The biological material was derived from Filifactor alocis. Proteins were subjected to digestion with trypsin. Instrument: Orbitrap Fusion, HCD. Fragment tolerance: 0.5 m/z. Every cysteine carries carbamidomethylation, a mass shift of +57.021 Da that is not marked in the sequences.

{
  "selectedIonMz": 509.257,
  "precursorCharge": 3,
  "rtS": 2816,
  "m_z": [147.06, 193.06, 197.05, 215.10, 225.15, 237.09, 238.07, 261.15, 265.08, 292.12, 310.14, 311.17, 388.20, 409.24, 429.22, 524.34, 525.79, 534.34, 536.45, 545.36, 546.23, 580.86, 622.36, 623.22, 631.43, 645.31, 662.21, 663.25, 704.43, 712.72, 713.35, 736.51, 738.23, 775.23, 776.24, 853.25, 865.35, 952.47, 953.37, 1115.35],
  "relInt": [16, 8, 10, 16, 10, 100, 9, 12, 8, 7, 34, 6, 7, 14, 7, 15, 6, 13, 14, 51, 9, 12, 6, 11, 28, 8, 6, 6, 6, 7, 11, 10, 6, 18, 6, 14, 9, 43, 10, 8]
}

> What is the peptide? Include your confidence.
TYTAHSEIVDVYK
Assignment confidence: very high
Other possibilities: n/a

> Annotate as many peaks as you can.
y1: 147.06
a2: 237.09
b2: 265.08
y2-H2O: 292.12
y2: 310.14
y3: 409.24
y4: 524.34
y9-H2O++: 536.45
y9++: 545.36
y10++: 580.86
y11-H2O++: 622.36
y5: 623.22
y11++: 631.43
y12++: 713.35
y6: 736.51
y7: 865.35
y8: 952.47
y8 iso1: 953.37

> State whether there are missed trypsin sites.
No.